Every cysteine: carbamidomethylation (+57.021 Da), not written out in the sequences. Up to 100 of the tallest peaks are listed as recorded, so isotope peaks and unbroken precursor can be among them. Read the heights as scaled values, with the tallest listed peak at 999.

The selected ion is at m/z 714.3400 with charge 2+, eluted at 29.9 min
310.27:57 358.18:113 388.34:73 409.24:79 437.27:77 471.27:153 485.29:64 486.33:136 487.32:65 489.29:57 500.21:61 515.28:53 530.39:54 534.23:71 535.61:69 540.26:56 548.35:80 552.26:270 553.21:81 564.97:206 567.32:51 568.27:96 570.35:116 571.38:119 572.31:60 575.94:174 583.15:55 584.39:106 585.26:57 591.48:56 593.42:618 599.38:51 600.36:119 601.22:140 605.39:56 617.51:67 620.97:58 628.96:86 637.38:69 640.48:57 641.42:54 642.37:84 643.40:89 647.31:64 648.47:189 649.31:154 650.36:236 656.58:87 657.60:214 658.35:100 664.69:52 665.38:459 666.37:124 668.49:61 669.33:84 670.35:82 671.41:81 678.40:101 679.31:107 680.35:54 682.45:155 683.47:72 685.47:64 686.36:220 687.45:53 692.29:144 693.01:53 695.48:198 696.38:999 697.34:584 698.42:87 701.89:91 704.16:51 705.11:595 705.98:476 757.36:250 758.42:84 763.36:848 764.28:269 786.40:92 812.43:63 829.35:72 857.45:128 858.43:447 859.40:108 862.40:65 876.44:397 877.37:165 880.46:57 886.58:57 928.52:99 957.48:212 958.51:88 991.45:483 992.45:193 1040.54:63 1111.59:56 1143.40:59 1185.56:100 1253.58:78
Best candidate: IEGHDIGGTCVNR
Confidence in the match: 99%
Mods: only the fixed ones; Chemical formula: C57H94N20O21S; Theoretical neutral mass: 1426.6623 Da; Bond coverage: 9 of 12; From protein: Dihydrolipoyl dehydrogenase (CHLRE_01g016514v5, A0A2K3E5S1); Residues: 113-125; Measured neutral mass: 1426.665 Da; Peptide ends: one end was not made by the enzyme; Residues whose order the peaks leave open: I1-E2, V11-N12
Peak identities: {"388.34": "y3", "548.35": "y4", "649.31": "y5", "763.36": "y7", "876.44": "y8", "991.45": "y9", "564.97": "y10 2+", "1185.56": "y11", "593.42": "y11 2+", "437.27": "b4", "552.26": "b5", "665.38": "b6", "880.46": "b9", "1040.54": "b10", "1253.58": "b12", "534.23": "b5-H2O", "647.31": "b6-H2O", "862.40": "b9-H2O", "409.24": "a4", "705.11": "p-H2O 2+", "553.21": "b5 isotope", "666.37": "b6 isotope", "764.28": "y7 isotope", "877.37": "y8 isotope", "992.45": "y9 isotope"}

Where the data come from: organism=Chlamydomonas reinhardtii. Conditions of this sample: run type: fraction series; material: whole cells; fraction: 50. Digestion was done with trypsin. Dissociation method: CID. Fragment masses are of low resolution, good to about 0.5 m/z.